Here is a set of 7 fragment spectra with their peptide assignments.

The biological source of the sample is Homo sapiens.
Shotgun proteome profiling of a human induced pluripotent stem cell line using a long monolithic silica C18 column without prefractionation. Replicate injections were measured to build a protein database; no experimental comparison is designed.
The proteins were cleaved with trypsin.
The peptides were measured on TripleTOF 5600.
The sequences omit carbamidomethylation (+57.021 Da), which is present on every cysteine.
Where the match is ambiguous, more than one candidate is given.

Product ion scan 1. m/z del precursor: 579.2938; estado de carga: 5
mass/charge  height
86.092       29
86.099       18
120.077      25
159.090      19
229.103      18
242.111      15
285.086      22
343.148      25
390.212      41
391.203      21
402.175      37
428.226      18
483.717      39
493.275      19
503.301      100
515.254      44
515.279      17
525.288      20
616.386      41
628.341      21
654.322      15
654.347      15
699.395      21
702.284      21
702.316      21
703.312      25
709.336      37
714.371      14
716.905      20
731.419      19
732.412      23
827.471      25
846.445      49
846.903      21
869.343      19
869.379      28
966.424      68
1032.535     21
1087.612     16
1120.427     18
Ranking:
- CLQILAAGLFLPGSVGITDPCESGNFR [0.90]
Chemical formula: C127H202N34O39S2 | Theoretical neutral mass: 2891.4310 Da | Protein's organism: Homo sapiens | Stretches of unproven order: C1-I4, L5-A6, A7-G8, L9-F10, P12-D19, E22-R27
Ion assignments:
m/z 709.336: y6
m/z 869.379: y7
m/z 966.424: y8
m/z 483.717: y8^2
m/z 846.903: y16^2
m/z 515.279: b4
m/z 699.395: b6
m/z 827.471: b8
m/z 1087.612: b10
m/z 86.099: immonium L/I

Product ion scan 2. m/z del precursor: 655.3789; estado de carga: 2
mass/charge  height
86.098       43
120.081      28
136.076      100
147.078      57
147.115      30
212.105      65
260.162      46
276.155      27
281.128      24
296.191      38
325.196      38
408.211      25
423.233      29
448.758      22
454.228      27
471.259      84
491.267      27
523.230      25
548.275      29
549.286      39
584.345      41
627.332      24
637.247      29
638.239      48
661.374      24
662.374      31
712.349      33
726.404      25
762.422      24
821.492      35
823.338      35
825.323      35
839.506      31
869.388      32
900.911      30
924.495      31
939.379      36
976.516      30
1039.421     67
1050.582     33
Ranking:
- EKGRLLSHIEK [0.90]
Chemical formula: C57H100N18O17 | Theoretical neutral mass: 1308.7514 Da | Protein's organism: Homo sapiens | Stretches of unproven order: E1-R4, L6-I9
Ion assignments:
m/z 147.115: y1
m/z 276.155: y2
m/z 726.404: y6
m/z 839.506: y7
m/z 471.259: b4
m/z 584.345: b5
m/z 821.492: y7-H2O
m/z 86.098: immonium L/I

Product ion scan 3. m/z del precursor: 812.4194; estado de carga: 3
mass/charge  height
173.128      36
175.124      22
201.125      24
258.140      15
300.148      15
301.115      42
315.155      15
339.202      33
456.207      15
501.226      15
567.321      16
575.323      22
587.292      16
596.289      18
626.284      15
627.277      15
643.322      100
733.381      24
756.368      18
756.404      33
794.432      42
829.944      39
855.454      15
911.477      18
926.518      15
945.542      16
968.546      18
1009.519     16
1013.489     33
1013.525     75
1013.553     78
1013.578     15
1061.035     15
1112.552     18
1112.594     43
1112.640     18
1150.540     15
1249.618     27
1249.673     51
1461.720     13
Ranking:
- SINGELYAPLQHVSAVLPGGAADR [0.99]
Chemical formula: C107H171N31O34 | Theoretical neutral mass: 2434.2605 Da | Protein's organism: Homo sapiens | Stretches of unproven order: S1-I2, N3-E5, P9-Q11, P18-R24
Ion assignments:
m/z 643.322: y7
m/z 756.404: y8
m/z 855.454: y9
m/z 926.518: y10
m/z 1013.525: y11
m/z 1112.594: y12
m/z 1249.673: y13
m/z 794.432: y16^2
m/z 829.944: y17^2
m/z 911.477: y18^2
m/z 201.125: b2
m/z 501.226: b5
m/z 626.284: y7-NH3
m/z 173.128: a2
m/z 301.115: int NGE
m/z 339.202: int PLQ

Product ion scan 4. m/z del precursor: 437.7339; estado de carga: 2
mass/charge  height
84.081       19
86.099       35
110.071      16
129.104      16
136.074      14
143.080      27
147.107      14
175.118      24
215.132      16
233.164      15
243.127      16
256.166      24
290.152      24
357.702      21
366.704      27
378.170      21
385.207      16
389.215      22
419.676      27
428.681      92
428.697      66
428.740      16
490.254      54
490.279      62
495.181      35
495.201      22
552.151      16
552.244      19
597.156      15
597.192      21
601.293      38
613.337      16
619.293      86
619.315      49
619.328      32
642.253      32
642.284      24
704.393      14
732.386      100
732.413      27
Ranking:
- AALETVDR [0.99]
Chemical formula: C36H63N11O14 | Theoretical neutral mass: 873.4556 Da | Protein's organism: Homo sapiens | Stretches of unproven order: V6-D7
Ion assignments:
m/z 175.118: y1
m/z 389.215: y3
m/z 490.254: y4
m/z 619.315: y5
m/z 732.386: y6
m/z 366.704: y6^2
m/z 143.080: b2
m/z 256.166: b3
m/z 385.207: b4
m/z 601.293: y5-H2O
m/z 86.099: immonium L/I

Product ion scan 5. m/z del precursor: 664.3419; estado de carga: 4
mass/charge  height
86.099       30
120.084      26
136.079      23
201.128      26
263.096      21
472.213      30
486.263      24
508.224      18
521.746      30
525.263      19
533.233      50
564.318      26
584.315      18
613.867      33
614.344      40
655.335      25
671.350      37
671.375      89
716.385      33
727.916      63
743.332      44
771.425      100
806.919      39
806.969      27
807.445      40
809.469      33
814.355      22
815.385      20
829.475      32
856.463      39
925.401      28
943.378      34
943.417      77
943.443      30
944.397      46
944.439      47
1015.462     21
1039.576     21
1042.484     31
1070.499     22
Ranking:
- EQREEAAEVASLDVANIISGSGRPR [0.90]
Chemical formula: C109H184N36O41 | Theoretical neutral mass: 2653.3420 Da | Protein's organism: Homo sapiens | Stretches of unproven order: E1-A6, A15-I17, S19-R25
Ion assignments:
m/z 716.385: y7
m/z 829.475: y8
m/z 564.318: y11^2
m/z 613.867: y12^2
m/z 671.375: y13^2
m/z 727.916: y14^2
m/z 771.425: y15^2
m/z 856.463: y17^2
m/z 614.344: y18^3
m/z 743.332: b6
m/z 814.355: b7
m/z 943.417: b8
m/z 472.213: b8^2
m/z 1042.484: b9
m/z 521.746: b9^2
m/z 1039.576: y10-NH3
m/z 925.401: b8-H2O
m/z 86.099: immonium L/I

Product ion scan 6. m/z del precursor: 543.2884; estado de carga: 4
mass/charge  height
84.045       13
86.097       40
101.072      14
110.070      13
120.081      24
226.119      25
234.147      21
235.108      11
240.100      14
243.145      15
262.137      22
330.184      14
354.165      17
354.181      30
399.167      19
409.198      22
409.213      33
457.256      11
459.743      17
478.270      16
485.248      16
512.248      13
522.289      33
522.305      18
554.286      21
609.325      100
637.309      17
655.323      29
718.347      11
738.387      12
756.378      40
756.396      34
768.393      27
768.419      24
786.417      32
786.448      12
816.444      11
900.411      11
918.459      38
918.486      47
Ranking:
- FSHLTSLPQQLPSQQLMSK [0.90]
Chemical formula: C96H156N26O29S | Theoretical neutral mass: 2169.1252 Da | Protein's organism: Homo sapiens | Stretches of unproven order: F1-S2, H3-L4, T5-L7, P8-L11, P12-Q15, L16-M17, S18-K19
Ion assignments:
m/z 234.147: y2
m/z 478.270: y4
m/z 918.459: y8
m/z 459.743: y8^2
m/z 235.108: b2
m/z 485.248: b4
m/z 786.417: b7
m/z 655.323: b6-H2O
m/z 768.393: b7-H2O
m/z 457.256: a4
m/z 84.045: immonium Q-NH3
m/z 86.097: immonium L/I
m/z 101.072: immonium Q
m/z 110.070: immonium H
m/z 120.081: immonium F

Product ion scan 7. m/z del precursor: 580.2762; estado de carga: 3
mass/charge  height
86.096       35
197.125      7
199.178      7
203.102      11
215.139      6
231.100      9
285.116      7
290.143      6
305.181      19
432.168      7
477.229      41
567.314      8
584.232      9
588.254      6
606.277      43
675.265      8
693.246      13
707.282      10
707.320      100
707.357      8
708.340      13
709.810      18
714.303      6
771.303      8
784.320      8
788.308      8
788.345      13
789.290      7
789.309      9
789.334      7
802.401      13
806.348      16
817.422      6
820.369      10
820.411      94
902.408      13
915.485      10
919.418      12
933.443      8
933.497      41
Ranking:
- NSTECTLILTEGDSAK [0.99]
Chemical formula: C70H119N19O30S | Theoretical neutral mass: 1737.8091 Da | Protein's organism: Homo sapiens | Stretches of unproven order: N1-E4, C5-T6, G12-D13, S14-K16
Ion assignments:
m/z 305.181: y3
m/z 477.229: y5
m/z 606.277: y6
m/z 707.320: y7
m/z 820.411: y8
m/z 933.497: y9
m/z 432.168: b4
m/z 693.246: b6
m/z 806.348: b7
m/z 919.418: b8
m/z 588.254: y6-H2O
m/z 802.401: y8-H2O
m/z 915.485: y9-H2O
m/z 285.116: b3-H2O
m/z 789.309: b7-NH3
m/z 902.408: b8-NH3
m/z 215.139: int TL
m/z 86.096: immonium L/I